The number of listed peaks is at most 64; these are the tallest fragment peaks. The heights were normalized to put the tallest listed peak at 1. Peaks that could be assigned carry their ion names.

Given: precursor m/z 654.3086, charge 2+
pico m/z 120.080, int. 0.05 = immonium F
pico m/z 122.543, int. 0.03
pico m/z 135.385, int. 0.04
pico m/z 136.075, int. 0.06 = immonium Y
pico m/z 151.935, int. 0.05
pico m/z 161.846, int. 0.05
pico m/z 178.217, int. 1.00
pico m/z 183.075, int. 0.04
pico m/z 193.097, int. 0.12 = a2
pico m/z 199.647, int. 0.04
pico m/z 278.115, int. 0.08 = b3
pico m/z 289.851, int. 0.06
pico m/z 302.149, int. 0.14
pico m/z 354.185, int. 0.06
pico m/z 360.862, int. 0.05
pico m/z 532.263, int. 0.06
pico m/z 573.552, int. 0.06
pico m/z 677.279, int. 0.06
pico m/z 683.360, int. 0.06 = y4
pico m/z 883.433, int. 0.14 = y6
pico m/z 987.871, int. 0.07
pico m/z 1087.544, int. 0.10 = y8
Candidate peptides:
- GYGFAEYMK(gg)K (prob. 80%)
- GYGFAEYMKK(gg) (prob. 5%)
Taxon: Homo sapiens; Precursor neutral mass: 1306.603 Da

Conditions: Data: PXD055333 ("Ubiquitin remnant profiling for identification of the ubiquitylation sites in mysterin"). The sample was obtained from Homo sapiens. Conditions of this sample: strain: HEK293T; material: cells; genotype: mysterin wild type overexpression; extract: K-ε-GG ubiquitin remnant peptide enrichment. Proteins were proteolysed with trypsin. Run on Orbitrap Fusion Lumos, fragmented with HCD.